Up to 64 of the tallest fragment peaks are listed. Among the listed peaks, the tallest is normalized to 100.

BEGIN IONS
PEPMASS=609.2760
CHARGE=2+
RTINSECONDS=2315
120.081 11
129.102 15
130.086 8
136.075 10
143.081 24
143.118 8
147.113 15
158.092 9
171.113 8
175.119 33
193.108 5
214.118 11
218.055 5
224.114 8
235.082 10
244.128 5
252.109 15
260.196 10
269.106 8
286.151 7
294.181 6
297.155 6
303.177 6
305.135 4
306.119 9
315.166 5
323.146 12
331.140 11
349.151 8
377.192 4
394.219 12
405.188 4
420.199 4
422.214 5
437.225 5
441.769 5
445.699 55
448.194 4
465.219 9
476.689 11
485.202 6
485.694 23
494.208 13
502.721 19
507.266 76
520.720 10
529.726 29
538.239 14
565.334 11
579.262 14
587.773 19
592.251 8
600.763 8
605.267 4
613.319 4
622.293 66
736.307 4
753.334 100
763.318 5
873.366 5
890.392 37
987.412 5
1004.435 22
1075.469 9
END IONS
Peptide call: [Carbamyl]-VANHMDGFQR (secure, 99%)
PTMs: carbamylation on the N-terminus
Calculated monoisotopic mass: 1216.5407 Da
Matched intensity: 68%
Neutral mass: 1216.537 Da
Order not fixed by the main ion series: G7-F8
Labelled peaks:
* 120.081 = imm F
* 143.081 = b1
* 158.092 = y1-NH3
* 175.119 = y1
* 214.118 = b2
* 224.114 = int NH-CO
* 252.109 = int NH
* 269.106 = int HM
* 286.151 = y2-NH3
* 303.177 = y2
* 323.146 = int ANH
* 437.225 = a4
* 445.699 = y7 2+
* 448.194 = b4-NH3
* 465.219 = b4
* 494.208 = y8-NH3 2+
* 502.721 = y8 2+
* 507.266 = y4
* 529.726 = y9-NH3 2+
* 538.239 = y9 2+
* 600.763 = parent-NH3 2+
* 605.267 = y5-NH3
* 622.293 = y5
* 736.307 = y6-NH3
* 753.334 = y6
* 873.366 = y7-NH3
* 890.392 = y7
* 987.412 = y8-NH3
* 1004.435 = y8
* 1075.469 = y9

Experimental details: Sample: Homo sapiens. Sample conditions: clinical group: histologically normal; time: adult; material: CD4+ T cells; extract: basic reversed-phase peptide fractionation; method: basic reversed-phase fractionation, LTQ Orbitrap Elite; fraction: 15. Digestion enzyme: trypsin. Fragmentation was carried out by HCD.